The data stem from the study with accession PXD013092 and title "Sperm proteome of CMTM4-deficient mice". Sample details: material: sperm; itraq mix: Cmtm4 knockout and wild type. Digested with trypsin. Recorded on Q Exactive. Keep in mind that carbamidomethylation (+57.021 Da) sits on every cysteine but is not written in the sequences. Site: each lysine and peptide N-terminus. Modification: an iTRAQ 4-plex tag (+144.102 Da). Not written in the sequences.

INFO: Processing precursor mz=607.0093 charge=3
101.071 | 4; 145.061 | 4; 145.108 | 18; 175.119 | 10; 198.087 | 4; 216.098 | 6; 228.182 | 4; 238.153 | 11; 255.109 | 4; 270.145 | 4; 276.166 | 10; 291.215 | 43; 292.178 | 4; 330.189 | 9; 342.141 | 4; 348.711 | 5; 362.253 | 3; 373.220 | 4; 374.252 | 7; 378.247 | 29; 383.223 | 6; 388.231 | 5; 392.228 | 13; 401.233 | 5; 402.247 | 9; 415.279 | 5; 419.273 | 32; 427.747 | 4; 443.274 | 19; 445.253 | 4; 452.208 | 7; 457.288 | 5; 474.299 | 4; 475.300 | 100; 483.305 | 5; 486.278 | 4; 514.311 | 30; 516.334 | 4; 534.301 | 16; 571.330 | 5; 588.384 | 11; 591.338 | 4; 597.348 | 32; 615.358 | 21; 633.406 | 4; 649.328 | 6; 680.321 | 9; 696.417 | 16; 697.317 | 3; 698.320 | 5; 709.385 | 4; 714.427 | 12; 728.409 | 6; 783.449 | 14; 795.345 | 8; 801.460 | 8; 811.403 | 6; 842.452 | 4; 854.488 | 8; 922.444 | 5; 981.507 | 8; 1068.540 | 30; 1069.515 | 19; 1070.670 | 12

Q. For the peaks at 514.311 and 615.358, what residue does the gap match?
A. Here the gap is 101.047, a match for threonine (T) with its residue mass of 101.048.

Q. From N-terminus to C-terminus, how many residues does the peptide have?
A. 16 residues in total.

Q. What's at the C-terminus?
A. Lysine, symbol K.

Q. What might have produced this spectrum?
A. GQLATVSASGSQIPSK
ID confidence: 99%

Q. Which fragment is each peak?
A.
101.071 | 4 imm Q; 145.061 | 4 SG internal; 145.108 | 18 intact tag; 175.119 | 10 unassigned; 198.087 | 4 SQ-H2O internal; 216.098 | 6 SQ internal; 228.182 | 4 unassigned; 238.153 | 11 y3++; 255.109 | 4 unassigned; 270.145 | 4 unassigned; 276.166 | 10 unassigned; 291.215 | 43 y1; 292.178 | 4 unassigned; 330.189 | 9 b2; 342.141 | 4 unassigned; 348.711 | 5 unassigned; 362.253 | 3 unassigned; 373.220 | 4 unassigned; 374.252 | 7 unassigned; 378.247 | 29 y2; 383.223 | 6 unassigned; 388.231 | 5 unassigned; 392.228 | 13 unassigned; 401.233 | 5 unassigned; 402.247 | 9 unassigned; 415.279 | 5 a3; 419.273 | 32 unassigned; 427.747 | 4 unassigned; 443.274 | 19 b3; 445.253 | 4 unassigned; 452.208 | 7 unassigned; 457.288 | 5 y3-H2O; 474.299 | 4 unassigned; 475.300 | 100 y3; 483.305 | 5 unassigned; 486.278 | 4 unassigned; 514.311 | 30 b4; 516.334 | 4 unassigned; 534.301 | 16 unassigned; 571.330 | 5 unassigned; 588.384 | 11 y4; 591.338 | 4 unassigned; 597.348 | 32 b5-H2O; 615.358 | 21 b5; 633.406 | 4 unassigned; 649.328 | 6 unassigned; 680.321 | 9 unassigned; 696.417 | 16 b6-H2O; 697.317 | 3 unassigned; 698.320 | 5 unassigned; 709.385 | 4 unassigned; 714.427 | 12 b6; 728.409 | 6 unassigned; 783.449 | 14 b7-H2O; 795.345 | 8 unassigned; 801.460 | 8 b7; 811.403 | 6 unassigned; 842.452 | 4 unassigned; 854.488 | 8 b8-H2O; 922.444 | 5 unassigned; 981.507 | 8 unassigned; 1068.540 | 30 unassigned; 1069.515 | 19 unassigned; 1070.670 | 12 unassigned

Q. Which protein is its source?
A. Receptor accessory protein 6 (Reep6, D3YTR1), residues 381 to 396.

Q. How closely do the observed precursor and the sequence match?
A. Theory gives m/z 607.0103; the error is then -1.6 ppm.

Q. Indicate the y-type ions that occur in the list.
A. y1, y2, y3 and y4.